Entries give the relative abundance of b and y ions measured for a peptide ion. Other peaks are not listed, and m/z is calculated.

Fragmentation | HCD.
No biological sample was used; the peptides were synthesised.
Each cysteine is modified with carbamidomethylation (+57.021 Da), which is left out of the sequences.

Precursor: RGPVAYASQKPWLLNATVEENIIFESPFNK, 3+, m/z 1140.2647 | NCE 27
481.288 25 b5
505.277 100 y4
592.309 100 y5
644.352 25 b6
715.389 25 b7
721.352 25 y6
784.441 75 b14²⁺
841.462 25 b15²⁺
868.420 50 y7
869.438 25 y15²⁺
876.981 75 b16²⁺
927.505 75 b17²⁺
930.479 50 b9
977.039 50 b18²⁺
981.504 50 y8
1058.574 75 b10
1132.583 25 y19²⁺
1163.103 50 b21²⁺
1219.645 50 b22²⁺
1276.187 75 b23²⁺
1337.674 50 y11
1349.721 25 b24²⁺
1414.243 25 b25²⁺
1466.716 100 y12
1565.785 25 y13
1666.832 50 y14
1851.912 25 y16

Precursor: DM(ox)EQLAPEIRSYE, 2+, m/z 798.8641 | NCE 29
148.060 1 y1
263.070 24 b2
392.112 15 b3
447.222 1 y7²⁺
520.171 23 b4
554.257 10 y4
633.255 17 b5
667.341 13 y5
704.292 10 b6
796.384 2 y6
893.436 100 y7
964.473 51 y8
1077.557 23 y9
1205.616 6 y10
1334.659 5 y11

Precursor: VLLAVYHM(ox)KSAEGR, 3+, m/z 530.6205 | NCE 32
175.119 4 y1
213.160 52 b2
232.140 16 y2
326.244 7 b3
361.183 2 y3
397.281 3 b4
397.695 3 y7²⁺
432.220 5 y4
466.224 25 y8²⁺
519.252 15 y5
547.756 32 y9²⁺
597.290 31 y10²⁺
632.809 68 y11²⁺
647.347 14 y6
689.351 100 y12²⁺
745.893 19 y13²⁺
794.383 11 y7
931.441 8 y8
1094.505 5 y9

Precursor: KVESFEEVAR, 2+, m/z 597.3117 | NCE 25
175.119 11 y1
228.171 33 b2
246.156 7 y2
345.224 11 y3
357.213 20 b3
444.245 5 b4
474.267 11 y4
533.264 3 y9²⁺
591.314 5 b5
603.310 18 y5
720.356 3 b6
750.378 15 y6
837.410 38 y7
849.399 3 b7
948.467 7 b8
966.453 100 y8
1019.504 3 b9
1065.521 57 y9

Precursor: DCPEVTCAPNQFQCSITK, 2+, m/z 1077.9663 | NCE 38
147.113 11 y1
248.160 34 y2
276.065 100 b2
361.245 6 y3
373.118 12 b3
448.277 19 y4
502.160 49 b4
601.229 17 b5
608.307 49 y5
611.798 4 y10²⁺
702.276 6 b6
736.366 33 y6
883.434 36 y7
933.344 4 b8
1011.493 11 y8
1125.536 11 y9
1222.589 96 y10
1293.626 28 y11
1453.656 15 y12
1554.704 17 y13
1653.772 2 y14